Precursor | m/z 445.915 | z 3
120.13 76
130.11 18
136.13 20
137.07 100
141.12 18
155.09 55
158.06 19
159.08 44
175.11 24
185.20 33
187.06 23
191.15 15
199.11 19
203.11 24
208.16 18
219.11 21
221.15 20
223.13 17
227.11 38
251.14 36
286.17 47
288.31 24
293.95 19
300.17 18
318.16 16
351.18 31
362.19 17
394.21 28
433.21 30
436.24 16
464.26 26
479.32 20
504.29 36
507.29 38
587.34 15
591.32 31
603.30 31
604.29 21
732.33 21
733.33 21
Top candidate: AK[Label:13C(6)15N(2)]GEIPEVAFMK[Label:13C(6)15N(2)] 99%
Formula: C48[13C]12H98N10[15N]4O17S
Calculated mass: 1334.7239 Da
Intensity explained: 51%
Bond coverage: 9 of 11
Protein: Nuclear RNA export factor 1 (NXF1, Q9UBU9)
Location: 608-619
Observed mass: 1334.723 Da
What each peak is:
| m/z | ion |
|---|---|
| 120.13 | imm(F) |
| 137.07 | y(1)-H2O |
| 155.09 | y(1) |
| 191.15 | b(2)-NH3 |
| 208.16 | b(2) |
| 286.17 | y(2) |
| 394.21 | b(4) |
| 433.21 | y(3) |
| 479.32 | a(5) |
| 504.29 | y(4) |
| 507.29 | b(5) |
| 587.34 | b(6)-NH3 |
| 591.32 | b(11)++ |
| 603.30 | y(5) |
| 732.33 | y(6) |
| 733.33 | b(7) |

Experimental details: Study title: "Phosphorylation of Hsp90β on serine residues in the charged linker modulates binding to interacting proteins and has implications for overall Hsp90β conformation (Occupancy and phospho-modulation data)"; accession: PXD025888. The sample was taken from Homo sapiens. Instrument = Orbitrap Fusion. Fragment masses are of low resolution, good to about 0.5 m/z.